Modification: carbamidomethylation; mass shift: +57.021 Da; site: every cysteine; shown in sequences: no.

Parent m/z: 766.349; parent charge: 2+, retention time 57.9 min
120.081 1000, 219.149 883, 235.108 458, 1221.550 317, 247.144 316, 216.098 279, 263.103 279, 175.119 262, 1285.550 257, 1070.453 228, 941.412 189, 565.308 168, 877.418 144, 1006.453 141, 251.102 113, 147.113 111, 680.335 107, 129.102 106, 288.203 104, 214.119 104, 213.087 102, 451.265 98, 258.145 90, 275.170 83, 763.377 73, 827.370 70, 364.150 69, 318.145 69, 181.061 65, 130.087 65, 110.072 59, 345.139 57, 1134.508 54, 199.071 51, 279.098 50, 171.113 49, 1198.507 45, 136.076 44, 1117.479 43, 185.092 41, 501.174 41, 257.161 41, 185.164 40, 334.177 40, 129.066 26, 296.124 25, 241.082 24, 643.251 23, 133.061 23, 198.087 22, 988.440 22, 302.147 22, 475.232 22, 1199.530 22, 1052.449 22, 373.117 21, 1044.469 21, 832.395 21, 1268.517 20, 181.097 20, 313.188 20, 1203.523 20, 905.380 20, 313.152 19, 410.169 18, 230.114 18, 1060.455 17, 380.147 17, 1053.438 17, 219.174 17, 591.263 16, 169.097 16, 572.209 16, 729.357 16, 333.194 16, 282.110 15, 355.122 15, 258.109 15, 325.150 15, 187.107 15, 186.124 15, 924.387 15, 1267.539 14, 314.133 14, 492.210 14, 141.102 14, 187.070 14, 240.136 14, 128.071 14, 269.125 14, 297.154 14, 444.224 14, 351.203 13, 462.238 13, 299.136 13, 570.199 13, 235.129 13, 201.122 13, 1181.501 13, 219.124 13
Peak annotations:
175.12  y1
288.20  y2
451.27  y3
565.31  y4
680.34  y5
827.37  y6
941.41  y7
1070.45  y8
1198.51  y9
1285.55  y10
247.14  b2
334.18  b3
462.24  b4
763.38  y6-CH4SO
877.42  y7-CH4SO
924.39  y7-NH3
1006.45  y8-CH4SO
1052.45  y8-H2O
1053.44  y8-NH3
1134.51  y9-CH4SO
1221.55  y10-CH4SO
1267.54  y10-H2O
1268.52  y10-NH3
444.22  b4-H2O
219.15  a2
169.10  int VS-H2O
187.11  int VS
198.09  int SQ-H2O
216.10  int SQ
230.11  int QE-CO
258.11  int QE
345.14  int SQE
120.08  imm(F)
136.08  imm(Y)
Rank 1: FVSQENM(ox)DNYLR (confidence 0.99)
Modifications: oxidation on M7
Formula: C65H98N18O23S
Calculated mass: 1530.6773 Da
Taxon: Taeniopygia guttata
Precursor neutral mass: 1530.683 Da

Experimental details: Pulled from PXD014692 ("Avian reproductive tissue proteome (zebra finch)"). The analysed material came from Taeniopygia guttata. Proteins were subjected to digestion with trypsin. Run on Q Exactive, fragmented with HCD.